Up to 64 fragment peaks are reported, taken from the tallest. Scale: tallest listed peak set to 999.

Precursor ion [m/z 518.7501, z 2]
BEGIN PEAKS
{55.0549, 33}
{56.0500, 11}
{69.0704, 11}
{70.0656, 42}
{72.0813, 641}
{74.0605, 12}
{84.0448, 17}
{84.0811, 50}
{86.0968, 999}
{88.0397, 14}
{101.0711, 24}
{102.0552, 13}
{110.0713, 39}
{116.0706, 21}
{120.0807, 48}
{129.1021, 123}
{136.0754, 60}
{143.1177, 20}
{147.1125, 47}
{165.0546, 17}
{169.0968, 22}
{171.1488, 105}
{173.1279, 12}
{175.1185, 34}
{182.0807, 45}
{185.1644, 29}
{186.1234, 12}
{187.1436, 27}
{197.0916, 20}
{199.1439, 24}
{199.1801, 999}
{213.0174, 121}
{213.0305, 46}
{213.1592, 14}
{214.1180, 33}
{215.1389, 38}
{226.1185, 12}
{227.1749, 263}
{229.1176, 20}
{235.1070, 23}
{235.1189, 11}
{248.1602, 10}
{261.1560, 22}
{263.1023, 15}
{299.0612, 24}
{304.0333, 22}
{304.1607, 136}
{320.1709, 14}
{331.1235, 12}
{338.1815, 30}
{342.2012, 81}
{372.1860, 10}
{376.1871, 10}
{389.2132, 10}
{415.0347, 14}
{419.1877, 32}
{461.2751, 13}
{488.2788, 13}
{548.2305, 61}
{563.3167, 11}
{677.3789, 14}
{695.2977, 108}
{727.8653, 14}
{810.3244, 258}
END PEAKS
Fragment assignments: 175.1185 (y1 +R) | 304.1607 (y2 +E) | 419.1877 (y3 +D) | 548.2305 (y4 +E) | 695.2977 (y5 +F) | 810.3244 (y6 +D) | 227.1749 (b2 +LI) | 342.2012 (b3 +D) | 199.1801 (a2) | 229.1176 (ID internal) | 235.1070 (DF-CO internal) | 263.1023 (DF internal) | 376.1871 (IDF internal) | 84.0448 (Imm-E-H2O) | 86.0968 (Imm-L/I) | 88.0397 (Imm-D) | 102.0552 (Imm-E) | 120.0807 (Imm-F)
Peptide call: LIDFEDER (prob. 99%)
Modifications: none; Monoisotopic mass: 1035.4873 Da; Explained intensity: 62%; Bonds covered: 6 of 7; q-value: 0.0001; Observed mass: 1035.486 Da

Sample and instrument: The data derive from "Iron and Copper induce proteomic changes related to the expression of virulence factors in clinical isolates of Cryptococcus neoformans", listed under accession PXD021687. Sample species: Cryptococcus neoformans VNI. Recorded for this sample: strain: clinical isolate 2807 (VNI); material: cytoplasmic protein extract of yeast cells; medium: minimal medium. Enzymatic digestion was performed using trypsin. What were the spectra measured on? Q Exactive HF.